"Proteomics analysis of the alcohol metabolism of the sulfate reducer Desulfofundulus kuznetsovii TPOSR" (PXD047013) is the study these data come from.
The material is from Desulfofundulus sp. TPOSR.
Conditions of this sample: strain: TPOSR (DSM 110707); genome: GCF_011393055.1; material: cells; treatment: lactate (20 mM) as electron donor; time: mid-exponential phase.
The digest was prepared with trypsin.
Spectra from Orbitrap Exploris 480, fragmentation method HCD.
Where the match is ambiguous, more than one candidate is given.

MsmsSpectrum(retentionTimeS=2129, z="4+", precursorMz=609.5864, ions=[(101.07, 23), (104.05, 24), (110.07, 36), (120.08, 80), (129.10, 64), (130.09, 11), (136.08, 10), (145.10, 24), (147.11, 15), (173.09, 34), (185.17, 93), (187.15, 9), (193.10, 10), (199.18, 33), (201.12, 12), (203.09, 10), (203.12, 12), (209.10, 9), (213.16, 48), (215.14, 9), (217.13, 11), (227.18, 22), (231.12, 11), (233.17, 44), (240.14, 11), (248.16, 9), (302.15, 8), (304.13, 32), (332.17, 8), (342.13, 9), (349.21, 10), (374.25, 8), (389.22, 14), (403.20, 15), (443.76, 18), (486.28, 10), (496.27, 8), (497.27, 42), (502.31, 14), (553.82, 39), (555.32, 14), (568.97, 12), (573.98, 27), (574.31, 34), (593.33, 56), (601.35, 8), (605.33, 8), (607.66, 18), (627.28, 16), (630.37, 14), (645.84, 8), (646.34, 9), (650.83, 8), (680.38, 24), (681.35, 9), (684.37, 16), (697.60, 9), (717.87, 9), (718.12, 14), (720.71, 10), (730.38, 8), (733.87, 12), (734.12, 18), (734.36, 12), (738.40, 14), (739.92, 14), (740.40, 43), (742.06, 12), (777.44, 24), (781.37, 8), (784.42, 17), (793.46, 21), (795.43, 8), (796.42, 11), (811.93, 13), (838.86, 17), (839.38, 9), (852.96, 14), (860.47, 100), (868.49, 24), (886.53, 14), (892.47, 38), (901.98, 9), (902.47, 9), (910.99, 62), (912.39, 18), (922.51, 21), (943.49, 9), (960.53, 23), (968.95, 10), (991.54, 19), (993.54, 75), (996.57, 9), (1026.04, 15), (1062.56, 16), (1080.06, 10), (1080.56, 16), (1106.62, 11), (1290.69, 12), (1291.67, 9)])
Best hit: VLTAMVTPFGKDLAVDFQQARK - 99%
Elemental formula: C110H179N29O31S; Backbone bonds with an ion: 14 of 21; Protein: 4-hydroxy-tetrahydrodipicolinate synthase (dapA, A0A1M6B6J5); Residues whose order the peaks leave open: V1-L2, T3-A4, M5-V6, G10-K11, D12-A14, A20-R21
Identified fragments:
101.07,Imm-Q
104.05,Imm-M
120.08,Imm-F
129.10,y1-H2O+
130.09,y1-NH3+
147.11,y1+
185.17,a2+
213.16,b2+
302.15,int. AMV
304.13,int. TAM
332.17,int. MVT
374.25,y3+
389.22,y6++
403.20,int. TAMV
496.27,y8++
502.31,y4+
573.98,y15+++
574.31,y15+++ isotope
605.33,prec-NH3++++
607.66,y16+++
630.37,y5+
645.84,y11++
684.37,y18+++
738.40,y13++
777.44,y6+
811.93,y14++
860.47,y15++
892.47,y7+
901.98,y16-H2O++
910.99,y16++
960.53,b9+
991.54,y8+
1026.04,y18++
1290.69,y11+